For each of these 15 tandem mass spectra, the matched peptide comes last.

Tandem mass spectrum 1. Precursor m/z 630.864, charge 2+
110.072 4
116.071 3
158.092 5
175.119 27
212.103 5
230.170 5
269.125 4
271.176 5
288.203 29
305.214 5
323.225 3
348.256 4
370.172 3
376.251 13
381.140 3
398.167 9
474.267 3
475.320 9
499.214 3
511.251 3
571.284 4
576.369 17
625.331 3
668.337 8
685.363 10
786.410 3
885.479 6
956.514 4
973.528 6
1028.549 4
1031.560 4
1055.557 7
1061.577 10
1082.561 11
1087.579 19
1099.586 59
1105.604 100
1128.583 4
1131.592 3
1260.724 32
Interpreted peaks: 175.119: y1+, 288.203: y2+, 474.267: y4+, 685.363: y6+, 786.410: y7+, 885.479: y8+, 376.251: b1+, 475.320: b2+, 576.369: b3+, 973.528: b7+, 158.092: y1-NH3+, 271.176: y2-NH3+, 571.284: y5-NH3+, 668.337: y6-NH3+, 348.256: a1+, 1260.724: p+, 269.125: internal PNG, 370.172: internal TPNG, 398.167: internal PNGE, 511.251: internal PNGEI, 305.214: tag ion
Best hit: (tmtpro)-AVTPNGEIR, probability 99%
Modified residues: a TMTpro tag on the N-terminus; Calculated mass: 1259.7158 Da; Explained intensity: 45%; Backbone bonds with an ion: 6 of 8; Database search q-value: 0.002

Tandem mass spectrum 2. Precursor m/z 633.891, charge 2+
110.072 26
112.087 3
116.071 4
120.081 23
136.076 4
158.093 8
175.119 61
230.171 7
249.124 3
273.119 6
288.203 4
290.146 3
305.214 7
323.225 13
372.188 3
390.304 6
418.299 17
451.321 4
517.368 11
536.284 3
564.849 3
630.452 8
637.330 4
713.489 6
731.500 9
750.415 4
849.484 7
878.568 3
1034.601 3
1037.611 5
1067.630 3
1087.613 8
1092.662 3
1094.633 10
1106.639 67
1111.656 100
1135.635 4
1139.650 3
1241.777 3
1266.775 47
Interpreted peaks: 175.119: y1+, 290.146: y2+, 536.284: y4+, 637.330: y5+, 750.415: y6+, 849.484: y7+, 418.299: b1+, 517.368: b2+, 630.452: b3+, 731.500: b4+, 878.568: b5+, 1092.662: b7+, 158.093: y1-NH3+, 273.119: y2-NH3+, 372.188: y3-NH3+, 713.489: b4-H2O+, 390.304: a1+, 1266.775: p+, 112.087: R-NH3 immonium, 120.081: F immonium, 305.214: tag ion
Best hit: (tmtpro)-LVLTFVDR, probability 99%
Modified residues: a TMTpro tag on the N-terminus; Calculated mass: 1265.7668 Da; Explained intensity: 47%; Backbone bonds with an ion: 7 of 7; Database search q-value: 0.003

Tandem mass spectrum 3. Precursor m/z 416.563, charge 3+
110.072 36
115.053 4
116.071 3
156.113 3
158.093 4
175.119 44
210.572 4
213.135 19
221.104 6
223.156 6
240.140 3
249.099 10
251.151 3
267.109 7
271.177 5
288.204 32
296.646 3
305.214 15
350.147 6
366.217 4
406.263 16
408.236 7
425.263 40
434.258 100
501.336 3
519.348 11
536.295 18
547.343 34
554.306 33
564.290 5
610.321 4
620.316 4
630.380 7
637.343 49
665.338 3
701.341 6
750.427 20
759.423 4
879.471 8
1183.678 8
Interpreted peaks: 175.119: y1+, 288.204: y2+, 425.263: y3+, 213.135: y3++, 554.306: y4+, 701.341: y5+, 434.258: b1+, 547.343: b2+, 158.093: y1-NH3+, 271.177: y2-NH3+, 408.236: y3-NH3+, 536.295: y4-H2O+, 637.343: y5-CH4SO+, 750.427: y6-CH4SO+, 630.380: b3-CH4SO+, 759.423: b4-CH4SO+, 406.263: a1+, 519.348: a2+, 223.156: internal HI-CO, 249.099: internal EH-H2O, 251.151: internal HI, 267.109: internal EH, 110.072: H immonium, 305.214: tag ion
Best hit: (tmtpro)-EIM(ox)EHIR, probability 99%
Modified residues: a TMTpro tag on the N-terminus and oxidation on M3; Calculated mass: 1246.6664 Da; Explained intensity: 88%; Backbone bonds with an ion: 6 of 6; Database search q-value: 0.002

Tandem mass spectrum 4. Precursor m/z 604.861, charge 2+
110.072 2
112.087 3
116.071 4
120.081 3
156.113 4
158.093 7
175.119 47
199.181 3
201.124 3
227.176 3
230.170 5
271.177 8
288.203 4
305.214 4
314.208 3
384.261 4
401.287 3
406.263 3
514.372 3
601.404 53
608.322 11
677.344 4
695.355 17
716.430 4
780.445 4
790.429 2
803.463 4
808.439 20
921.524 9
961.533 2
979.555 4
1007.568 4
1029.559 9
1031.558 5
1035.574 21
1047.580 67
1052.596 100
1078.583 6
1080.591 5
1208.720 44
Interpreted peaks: 175.119: y1+, 288.203: y2+, 401.287: y3+, 514.372: y4+, 601.404: y5+, 716.430: y6+, 803.463: y7+, 406.263: b1+, 608.322: b3+, 695.355: b4+, 808.439: b5+, 921.524: b6+, 158.093: y1-NH3+, 271.177: y2-NH3+, 384.261: y3-NH3+, 677.344: b4-H2O+, 790.429: b5-H2O+, 780.445: a5+, 1208.720: p+, 314.208: internal SLL, 112.087: R-NH3 immonium, 305.214: tag ion
Best hit: (tmtpro)-TSDSLLLR, probability 99%
Modified residues: a TMTpro tag on the N-terminus; Calculated mass: 1207.7097 Da; Explained intensity: 51%; Backbone bonds with an ion: 7 of 7; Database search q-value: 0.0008

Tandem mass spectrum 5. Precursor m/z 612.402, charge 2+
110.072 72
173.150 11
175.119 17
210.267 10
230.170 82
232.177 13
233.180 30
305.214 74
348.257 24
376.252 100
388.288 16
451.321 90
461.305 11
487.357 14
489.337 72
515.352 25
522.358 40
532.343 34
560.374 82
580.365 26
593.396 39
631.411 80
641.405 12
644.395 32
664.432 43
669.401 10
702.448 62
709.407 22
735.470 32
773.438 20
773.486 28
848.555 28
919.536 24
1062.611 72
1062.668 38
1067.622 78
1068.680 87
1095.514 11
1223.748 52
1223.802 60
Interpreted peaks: 451.321: y1+, 522.358: y2+, 593.396: y3+, 664.432: y4+, 735.470: y5+, 848.555: y6+, 376.252: b1+, 489.337: b2+, 560.374: b3+, 631.411: b4+, 702.448: b5+, 773.486: b6+, 348.257: a1+, 1223.802: p+, 305.214: tag ion
Best hit: (tmtpro)-ALAAAAK(tmtpro), probability 99%
Modified residues: a TMTpro tag on the N-terminus and a TMTpro tag on K7; Calculated mass: 1222.7895 Da; Explained intensity: 51%; Backbone bonds with an ion: 6 of 6; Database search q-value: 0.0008

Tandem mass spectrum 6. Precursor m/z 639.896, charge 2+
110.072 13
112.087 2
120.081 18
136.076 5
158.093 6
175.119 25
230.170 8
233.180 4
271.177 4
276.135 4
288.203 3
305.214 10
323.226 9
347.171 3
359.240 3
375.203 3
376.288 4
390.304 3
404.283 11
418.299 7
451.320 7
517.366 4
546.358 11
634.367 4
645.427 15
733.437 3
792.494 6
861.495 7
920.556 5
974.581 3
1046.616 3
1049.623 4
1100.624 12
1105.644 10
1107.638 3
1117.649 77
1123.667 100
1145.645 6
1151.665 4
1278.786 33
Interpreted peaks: 175.119: y1+, 288.203: y2+, 359.240: y3+, 634.367: y5+, 733.437: y6+, 861.495: y7+, 418.299: b1+, 546.358: b2+, 645.427: b3+, 792.494: b4+, 920.556: b5+, 158.093: y1-NH3+, 271.177: y2-NH3+, 390.304: a1+, 1278.786: p+, 347.171: internal FQA, 375.203: internal QVF, 112.087: R-NH3 immonium, 120.081: F immonium, 305.214: tag ion
Best hit: (tmtpro)-LQVFQALR, probability 99%
Modified residues: a TMTpro tag on the N-terminus; Calculated mass: 1277.7780 Da; Explained intensity: 37%; Backbone bonds with an ion: 7 of 7; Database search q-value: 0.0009

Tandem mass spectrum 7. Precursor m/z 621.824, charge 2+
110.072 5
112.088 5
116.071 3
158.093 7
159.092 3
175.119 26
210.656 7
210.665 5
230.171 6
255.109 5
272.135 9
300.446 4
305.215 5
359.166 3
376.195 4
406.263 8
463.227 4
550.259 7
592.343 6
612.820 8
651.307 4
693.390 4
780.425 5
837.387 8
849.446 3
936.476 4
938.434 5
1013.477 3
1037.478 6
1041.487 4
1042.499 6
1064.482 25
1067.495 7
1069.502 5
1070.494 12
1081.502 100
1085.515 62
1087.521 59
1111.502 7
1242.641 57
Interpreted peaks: 175.119: y1+, 376.195: y3+, 463.227: y4+, 550.259: y5+, 651.307: y6+, 837.387: y7+, 406.263: b1+, 592.343: b2+, 693.390: b3+, 780.425: b4+, 158.093: y1-NH3+, 272.135: y2-NH3+, 359.166: y3-NH3+, 849.446: b5-H2O+, 936.476: b6-H2O+, 612.820: p-H2O++, 1242.641: p+, 112.088: R-NH3 immonium, 159.092: W immonium, 305.215: tag ion
Best hit: (tmtpro)-TWTSSSNR, probability 99%
Modified residues: a TMTpro tag on the N-terminus; Calculated mass: 1241.6325 Da; Explained intensity: 35%; Backbone bonds with an ion: 6 of 7; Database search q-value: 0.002

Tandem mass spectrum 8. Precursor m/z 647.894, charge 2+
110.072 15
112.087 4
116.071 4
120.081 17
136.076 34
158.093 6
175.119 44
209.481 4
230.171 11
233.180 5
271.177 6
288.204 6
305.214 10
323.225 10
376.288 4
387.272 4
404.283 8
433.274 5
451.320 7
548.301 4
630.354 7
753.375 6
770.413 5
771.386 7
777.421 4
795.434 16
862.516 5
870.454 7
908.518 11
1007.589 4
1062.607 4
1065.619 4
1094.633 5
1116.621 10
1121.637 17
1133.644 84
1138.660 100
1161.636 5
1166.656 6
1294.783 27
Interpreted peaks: 175.119: y1+, 288.204: y2+, 387.272: y3+, 862.516: y7+, 433.274: b1+, 795.434: b4+, 908.518: b5+, 1007.589: b6+, 158.093: y1-NH3+, 271.177: y2-NH3+, 630.354: b3-H2O+, 777.421: b4-H2O+, 1294.783: p+, 112.087: R-NH3 immonium, 120.081: F immonium, 305.214: tag ion
Best hit: (tmtpro)-QNTFLVLR, probability 99%
Modified residues: a TMTpro tag on the N-terminus; Calculated mass: 1293.7730 Da; Explained intensity: 33%; Backbone bonds with an ion: 5 of 7; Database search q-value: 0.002

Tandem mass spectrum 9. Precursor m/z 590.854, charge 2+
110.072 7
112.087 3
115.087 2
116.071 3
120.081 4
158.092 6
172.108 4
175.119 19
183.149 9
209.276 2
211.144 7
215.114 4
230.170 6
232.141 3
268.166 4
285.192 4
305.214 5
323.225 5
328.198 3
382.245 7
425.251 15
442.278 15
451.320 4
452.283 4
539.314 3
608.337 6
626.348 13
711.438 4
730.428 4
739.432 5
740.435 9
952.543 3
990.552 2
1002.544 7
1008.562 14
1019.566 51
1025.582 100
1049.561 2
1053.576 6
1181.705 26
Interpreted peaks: 175.119: y1+, 232.141: y2+, 442.278: y4+, 452.283: b1+, 539.314: b2+, 626.348: b3+, 739.432: b4+, 158.092: y1-NH3+, 215.114: y2-NH3+, 328.198: y3-NH3+, 425.251: y4-NH3+, 608.337: b3-H2O+, 711.438: a4+, 268.166: internal PLG, 112.087: R-NH3 immonium, 120.081: F immonium, 305.214: tag ion
Best hit: (tmtpro)-FSSLPLGR, probability 99%
Modified residues: a TMTpro tag on the N-terminus; Calculated mass: 1179.6936 Da; Explained intensity: 29%; Backbone bonds with an ion: 6 of 7; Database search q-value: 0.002

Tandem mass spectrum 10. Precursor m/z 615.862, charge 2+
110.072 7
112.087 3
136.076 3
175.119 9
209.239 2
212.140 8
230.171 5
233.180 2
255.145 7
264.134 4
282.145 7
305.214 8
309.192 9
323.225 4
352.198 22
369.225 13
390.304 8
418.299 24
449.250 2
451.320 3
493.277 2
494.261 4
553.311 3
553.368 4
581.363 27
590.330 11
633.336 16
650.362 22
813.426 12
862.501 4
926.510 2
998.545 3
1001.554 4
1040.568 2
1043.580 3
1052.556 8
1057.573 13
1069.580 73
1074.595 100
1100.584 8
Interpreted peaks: 175.119: y1+, 369.225: y3+, 553.311: y5+, 650.362: y6+, 813.426: y7+, 418.299: b1+, 581.363: b2+, 862.501: b5+, 255.145: y2-NH3+, 352.198: y3-NH3+, 633.336: y6-NH3+, 390.304: a1+, 553.368: a2+, 264.134: internal PPS-H2O, 282.145: internal PPS, 112.087: R-NH3 immonium, 136.076: Y immonium, 305.214: tag ion
Best hit: (tmtpro)-LYPPSPPR, probability 99%
Modified residues: a TMTpro tag on the N-terminus; Calculated mass: 1229.7093 Da; Explained intensity: 42%; Backbone bonds with an ion: 5 of 7; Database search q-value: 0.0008

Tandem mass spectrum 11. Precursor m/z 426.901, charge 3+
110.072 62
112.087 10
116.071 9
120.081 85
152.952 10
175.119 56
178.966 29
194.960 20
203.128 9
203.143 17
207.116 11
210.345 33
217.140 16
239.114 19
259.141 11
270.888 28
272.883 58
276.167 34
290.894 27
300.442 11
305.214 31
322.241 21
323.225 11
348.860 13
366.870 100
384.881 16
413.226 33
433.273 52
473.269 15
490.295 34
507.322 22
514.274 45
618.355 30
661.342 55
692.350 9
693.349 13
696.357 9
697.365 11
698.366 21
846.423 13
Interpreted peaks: 175.119: y1+, 276.167: y2+, 413.226: y3+, 207.116: y3++, 514.274: y4+, 661.342: y5+, 846.423: y7+, 433.273: b1+, 490.295: b2+, 618.355: b3+, 259.141: y2-NH3+, 473.269: b2-NH3+, 239.114: internal TH, 110.072: H immonium, 112.087: R-NH3 immonium, 120.081: F immonium, 305.214: tag ion
Best hit: (tmtpro)-QGQFTHTR, probability 99%
Modified residues: a TMTpro tag on the N-terminus; Calculated mass: 1277.6801 Da; Explained intensity: 54%; Backbone bonds with an ion: 7 of 7; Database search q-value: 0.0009

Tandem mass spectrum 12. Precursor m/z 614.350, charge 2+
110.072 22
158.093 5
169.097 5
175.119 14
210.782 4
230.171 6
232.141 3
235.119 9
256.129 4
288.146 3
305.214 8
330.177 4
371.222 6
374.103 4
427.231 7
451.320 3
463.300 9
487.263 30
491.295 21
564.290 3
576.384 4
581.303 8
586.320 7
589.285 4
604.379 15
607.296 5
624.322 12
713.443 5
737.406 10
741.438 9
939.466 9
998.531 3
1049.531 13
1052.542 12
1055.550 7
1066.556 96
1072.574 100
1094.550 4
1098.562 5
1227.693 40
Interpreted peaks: 175.119: y1+, 232.141: y2+, 487.263: y5+, 624.322: y6+, 737.406: y7+, 491.295: b1+, 604.379: b2+, 741.438: b3+, 158.093: y1-NH3+, 607.296: y6-NH3+, 463.300: a1+, 576.384: a2+, 713.443: a3+, 1227.693: p+, 256.129: internal PAS, 110.072: H immonium, 305.214: tag ion
Best hit: (tmtpro)-WIHPASGR, probability 99%
Modified residues: a TMTpro tag on the N-terminus; Calculated mass: 1226.6845 Da; Explained intensity: 40%; Backbone bonds with an ion: 5 of 7; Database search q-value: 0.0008

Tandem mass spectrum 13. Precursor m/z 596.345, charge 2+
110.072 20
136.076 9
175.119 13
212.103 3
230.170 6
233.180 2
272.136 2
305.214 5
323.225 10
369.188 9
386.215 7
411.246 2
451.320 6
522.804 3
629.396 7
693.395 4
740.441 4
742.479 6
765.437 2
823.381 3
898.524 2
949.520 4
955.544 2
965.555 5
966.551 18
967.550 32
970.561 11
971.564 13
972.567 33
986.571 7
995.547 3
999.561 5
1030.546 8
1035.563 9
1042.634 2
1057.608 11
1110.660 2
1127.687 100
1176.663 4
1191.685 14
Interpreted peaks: 175.119: y1+, 386.215: y3+, 740.441: y6+, 693.395: b3+, 272.136: y2-NH3+, 369.188: y3-NH3+, 629.396: b3-CH4SO+, 742.479: b4-CH4SO+, 999.561: b6-H2O+, 1191.685: p+, 305.214: tag ion
Best hit: (tmtpro)-M(ox)LQIPNR, probability 90%
Modified residues: a TMTpro tag on the N-terminus and oxidation on M1; Calculated mass: 1190.6766 Da; Explained intensity: 19%; Backbone bonds with an ion: 4 of 6; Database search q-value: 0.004

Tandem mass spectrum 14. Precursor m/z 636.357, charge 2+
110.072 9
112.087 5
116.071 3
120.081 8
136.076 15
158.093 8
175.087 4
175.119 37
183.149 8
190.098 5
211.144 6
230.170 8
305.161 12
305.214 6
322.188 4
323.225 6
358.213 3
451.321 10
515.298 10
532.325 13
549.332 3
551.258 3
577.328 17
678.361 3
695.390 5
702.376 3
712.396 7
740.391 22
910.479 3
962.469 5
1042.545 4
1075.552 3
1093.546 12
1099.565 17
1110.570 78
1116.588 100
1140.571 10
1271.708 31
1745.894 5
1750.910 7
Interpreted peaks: 175.119: y1+, 322.188: y2+, 532.325: y4+, 695.390: y5+, 910.479: y7+, 577.328: b3+, 740.391: b4+, 158.093: y1-NH3+, 305.161: y2-NH3+, 515.298: y4-NH3+, 678.361: y5-NH3+, 549.332: a3+, 712.396: a4+, 1271.708: p+, 358.213: internal PIF, 112.087: R-NH3 immonium, 120.081: F immonium, 136.076: Y immonium, 305.214: tag ion
Best hit: (tmtpro)-GSQYPIFR, probability 99%
Modified residues: a TMTpro tag on the N-terminus; Calculated mass: 1270.6995 Da; Explained intensity: 41%; Backbone bonds with an ion: 5 of 7; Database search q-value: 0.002

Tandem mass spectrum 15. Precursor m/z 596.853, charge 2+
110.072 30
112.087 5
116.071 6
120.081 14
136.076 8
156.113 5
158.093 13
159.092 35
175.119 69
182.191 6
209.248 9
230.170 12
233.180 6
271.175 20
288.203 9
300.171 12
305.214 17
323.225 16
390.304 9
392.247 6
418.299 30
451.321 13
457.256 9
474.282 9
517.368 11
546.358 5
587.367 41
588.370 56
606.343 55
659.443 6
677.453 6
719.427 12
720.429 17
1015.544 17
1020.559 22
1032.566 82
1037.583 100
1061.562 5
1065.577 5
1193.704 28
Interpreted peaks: 175.119: y1+, 288.203: y2+, 474.282: y3+, 587.367: y4+, 392.247: b1+, 606.343: b3+, 719.427: b4+, 158.093: y1-NH3+, 271.175: y2-NH3+, 457.256: y3-NH3+, 112.087: R-NH3 immonium, 159.092: W immonium, 305.214: tag ion
Best hit: (tmtpro)-SVDIWLR, probability 99%
Modified residues: a TMTpro tag on the N-terminus; Calculated mass: 1191.6936 Da; Explained intensity: 36%; Backbone bonds with an ion: 5 of 6; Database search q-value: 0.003

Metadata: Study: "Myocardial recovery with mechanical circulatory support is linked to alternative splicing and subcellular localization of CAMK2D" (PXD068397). Derived from Homo sapiens. Proteins were proteolysed with trypsin. Instrument used: Q Exactive HF-X. Fragments with a clear isotope pattern were recalculated as singly charged ions.